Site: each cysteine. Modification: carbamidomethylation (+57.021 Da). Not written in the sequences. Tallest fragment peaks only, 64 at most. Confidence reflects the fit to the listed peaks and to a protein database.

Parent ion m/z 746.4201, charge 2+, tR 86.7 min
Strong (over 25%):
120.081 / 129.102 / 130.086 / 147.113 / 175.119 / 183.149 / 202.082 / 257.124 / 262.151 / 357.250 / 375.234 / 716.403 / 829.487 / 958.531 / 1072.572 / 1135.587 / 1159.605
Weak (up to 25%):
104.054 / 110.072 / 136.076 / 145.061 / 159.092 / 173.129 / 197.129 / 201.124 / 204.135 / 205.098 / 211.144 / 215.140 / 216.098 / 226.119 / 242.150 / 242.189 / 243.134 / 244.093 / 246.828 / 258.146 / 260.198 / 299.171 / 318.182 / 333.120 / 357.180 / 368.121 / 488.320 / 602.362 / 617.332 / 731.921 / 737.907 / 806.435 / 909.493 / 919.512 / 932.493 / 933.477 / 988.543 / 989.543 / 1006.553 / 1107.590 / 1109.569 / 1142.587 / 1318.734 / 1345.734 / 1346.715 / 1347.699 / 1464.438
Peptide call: GFLFRGQISEPLK
Conf.: 99%
Other possibilities: n/a
Modifications: none
Molecular formula: C70H110N18O18
Error: +0.7 ppm
Protein: Hexokinase-1 (Hk1, P17710)
Residues: 821-833
Protein's organism: Mus musculus
Neutral mass: 1490.826 Da
Residues the ladder does not order: G1-F2, F4-Q7
Ions assigned: {"147.113": "y1", "260.198": "y2", "357.250": "y3", "205.098": "b2", "318.182": "b3", "806.435": "b7", "919.512": "b8", "1006.553": "b9", "1135.587": "b10", "1345.734": "b12", "129.102": "y1-H2O", "130.086": "y1-NH3", "242.189": "y2-H2O", "988.543": "b9-H2O", "1107.590": "a10", "737.907": "prec-NH3(2+)", "299.171": "internal GQI", "120.081": "imm. F"}
Likely interfering peptide: SGGMSNELNNIISR, charge 2, m/z 746.36; its peaks: b2 145.061, y1 175.119, b3 202.082, y2 262.151, y3 375.234, y4 488.320, y5 602.362, y6 716.403, y7 829.487, y8 958.531, y9 1072.572, y10 1159.605

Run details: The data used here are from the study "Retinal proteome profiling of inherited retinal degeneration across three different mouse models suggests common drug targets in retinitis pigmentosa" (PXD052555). Taxon: Mus musculus. Experimental condition: material: retina; genotype: wild type; health: healthy; time: postnatal day 38; setting: dark rearing to postnatal day 28, then cyclic light rearing for 9 days; sex: female. Protease used: trypsin. MS2 spectra: HCD, acquired on Q Exactive.